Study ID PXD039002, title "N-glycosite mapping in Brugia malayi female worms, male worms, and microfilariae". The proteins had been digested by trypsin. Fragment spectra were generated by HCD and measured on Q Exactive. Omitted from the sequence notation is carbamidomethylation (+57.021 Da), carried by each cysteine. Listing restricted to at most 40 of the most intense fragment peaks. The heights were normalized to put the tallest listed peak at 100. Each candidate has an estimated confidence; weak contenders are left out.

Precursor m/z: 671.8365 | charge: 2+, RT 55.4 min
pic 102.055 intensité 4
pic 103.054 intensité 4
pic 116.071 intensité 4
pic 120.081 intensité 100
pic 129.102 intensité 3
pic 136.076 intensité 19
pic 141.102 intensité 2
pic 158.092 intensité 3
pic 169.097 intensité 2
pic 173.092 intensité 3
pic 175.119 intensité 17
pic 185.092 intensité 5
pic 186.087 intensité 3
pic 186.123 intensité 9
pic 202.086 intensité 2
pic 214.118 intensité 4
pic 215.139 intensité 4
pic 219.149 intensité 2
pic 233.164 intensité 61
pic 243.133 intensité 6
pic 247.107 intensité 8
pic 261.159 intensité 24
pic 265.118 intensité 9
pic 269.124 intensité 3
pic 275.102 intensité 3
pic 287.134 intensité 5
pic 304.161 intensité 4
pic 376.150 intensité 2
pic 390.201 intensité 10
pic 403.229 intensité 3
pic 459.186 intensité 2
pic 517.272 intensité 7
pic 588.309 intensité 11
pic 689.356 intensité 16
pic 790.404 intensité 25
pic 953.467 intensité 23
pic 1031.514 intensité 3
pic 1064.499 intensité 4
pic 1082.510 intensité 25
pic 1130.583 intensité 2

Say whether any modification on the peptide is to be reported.
No.

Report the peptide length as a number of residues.
Residues: 11.

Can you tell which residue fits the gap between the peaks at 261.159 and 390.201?
Between the peaks lies a gap of 129.042, matching glutamate (E), for which the residue mass is 129.043.

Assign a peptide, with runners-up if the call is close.
FLEYTTANVER
Probability: 99%
Other possibilities: none

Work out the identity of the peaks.
| m/z | ion |
|---|---|
| 120.08 | immonium F |
| 233.16 | a2 |
| 1082.51 | y9 |
| 790.40 | y7 |
| 261.16 | b2 |
| 953.47 | y8 |
| 136.08 | immonium Y |
| 175.12 | y1 |
| 689.36 | y6 |
| 588.31 | y5 |
| 390.20 | b3 |
| 265.12 | int YT |
| 186.12 | int NV-CO |
| 247.11 | int YT-H2O |
| 517.27 | y4 |
| 243.13 | int LE |
| 287.13 | y2-NH3 |
| 214.12 | int NV |
| 215.14 | int LE-CO |
| 102.06 | immonium E |
| 1064.50 | y9-H2O |
| 304.16 | y2 |
| 186.09 | int AN |
| 173.09 | int TA |
| 158.09 | y1-NH3 |
| 403.23 | y3 |

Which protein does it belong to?
Bm6380 (Bma-mrg-1.2, A0A0K0JMY2), residues 81 to 91.